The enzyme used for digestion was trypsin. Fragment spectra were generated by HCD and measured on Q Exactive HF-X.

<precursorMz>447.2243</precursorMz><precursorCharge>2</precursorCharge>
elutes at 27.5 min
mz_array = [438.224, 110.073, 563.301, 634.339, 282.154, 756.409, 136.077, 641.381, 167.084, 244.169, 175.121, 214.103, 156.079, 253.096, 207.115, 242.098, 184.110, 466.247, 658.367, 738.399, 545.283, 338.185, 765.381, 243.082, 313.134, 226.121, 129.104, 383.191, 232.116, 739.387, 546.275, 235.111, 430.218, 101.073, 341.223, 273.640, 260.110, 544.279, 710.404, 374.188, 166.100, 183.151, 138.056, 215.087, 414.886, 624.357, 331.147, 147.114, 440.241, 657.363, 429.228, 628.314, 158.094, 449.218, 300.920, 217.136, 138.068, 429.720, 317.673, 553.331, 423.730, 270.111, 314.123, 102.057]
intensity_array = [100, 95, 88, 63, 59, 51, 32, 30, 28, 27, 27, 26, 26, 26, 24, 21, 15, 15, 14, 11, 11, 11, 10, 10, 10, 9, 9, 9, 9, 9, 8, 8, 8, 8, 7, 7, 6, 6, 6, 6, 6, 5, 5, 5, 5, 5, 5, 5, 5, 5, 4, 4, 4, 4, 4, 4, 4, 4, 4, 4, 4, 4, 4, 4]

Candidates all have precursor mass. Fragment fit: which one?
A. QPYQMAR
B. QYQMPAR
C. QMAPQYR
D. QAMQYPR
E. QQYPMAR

Chosen: C (QMAPQYR). Per candidate, the matched b and y ions number 4 for A, 3 for B, 11 for C, 6 for D and 3 for E.

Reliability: 0.99
Assigned peaks:
mz,ion
563.301,y4
634.339,y5
282.154,y4(2+)
136.077,Imm-Y
175.121,y1
242.098,b2-H2O
466.247,y3
338.185,y2
765.381,y6
243.082,b2-NH3
313.134,b3-H2O
383.191,y6(2+)
232.116,a2
546.275,y4-NH3
101.073,a1
273.640,y4-NH3(2+)
260.110,b2
331.147,b3
158.094,y1-NH3
449.218,y3-NH3
317.673,y5(2+)
314.123,b3-NH3